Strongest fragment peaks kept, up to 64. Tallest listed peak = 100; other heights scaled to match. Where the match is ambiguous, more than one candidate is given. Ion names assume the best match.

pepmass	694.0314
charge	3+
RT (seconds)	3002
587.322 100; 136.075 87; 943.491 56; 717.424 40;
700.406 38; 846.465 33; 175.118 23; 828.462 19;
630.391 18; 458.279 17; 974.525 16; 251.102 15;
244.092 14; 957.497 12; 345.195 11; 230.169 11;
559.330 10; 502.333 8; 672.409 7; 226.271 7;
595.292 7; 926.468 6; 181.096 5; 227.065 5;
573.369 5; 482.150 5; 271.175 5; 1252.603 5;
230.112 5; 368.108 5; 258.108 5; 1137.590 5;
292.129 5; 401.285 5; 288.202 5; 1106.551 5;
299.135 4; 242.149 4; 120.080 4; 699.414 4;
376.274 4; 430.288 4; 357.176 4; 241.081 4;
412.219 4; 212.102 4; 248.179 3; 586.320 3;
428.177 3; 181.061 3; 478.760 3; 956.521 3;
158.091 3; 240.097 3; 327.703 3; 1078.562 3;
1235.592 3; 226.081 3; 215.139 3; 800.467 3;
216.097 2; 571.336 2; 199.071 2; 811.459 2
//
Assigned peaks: 175.118 is y1; 288.202 is y2; 401.285 is y3; 502.333 is y4; 573.369 is y5; 630.391 is y6; 717.424 is y7; 846.465 is y8; 974.525 is y9; 1137.590 is y10; 1252.603 is y11; 345.195 is b1; 458.279 is b2; 587.322 is b3; 700.406 is b4; 828.462 is b5; 943.491 is b6; 1106.551 is b7; 158.091 is y1-NH3; 271.175 is y2-NH3; 699.414 is y7-H2O; 956.521 is y9-H2O; 957.497 is y9-NH3; 478.760 is y9-H2O++; 1235.592 is y11-NH3; 926.468 is b6-NH3; 430.288 is a2; 559.330 is a3; 672.409 is a4; 800.467 is a5; 1078.562 is a7; 212.102 is internal-GAT-H2O; 215.139 is internal-TL; 216.097 is internal-SGA; 230.112 is internal-GAT; 240.097 is internal-QE-H2O; 242.149 is internal-IQ; 244.092 is internal-QD; 258.108 is internal-QE; 292.129 is internal-YQ; 357.176 is internal-IQD; 136.075 is immonium Y; 230.169 is tag ion
Putative peptide: [+229.1629]-DLEIQDYQESGATLIR
Conf.: 0.99
PTMs: a TMT 6/10/11-plex tag on the N-terminus
Molecular formula: C87[13C]4H147N22[15N]O32
Calculated mass: 2079.0687 Da
Order not shown by the fragments: none

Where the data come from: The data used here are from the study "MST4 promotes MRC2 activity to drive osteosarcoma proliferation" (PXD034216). Organism(s): Homo sapiens. Cleavage enzyme: trypsin. For these measurements the instrument was Orbitrap Fusion and fragmentation was done by HCD.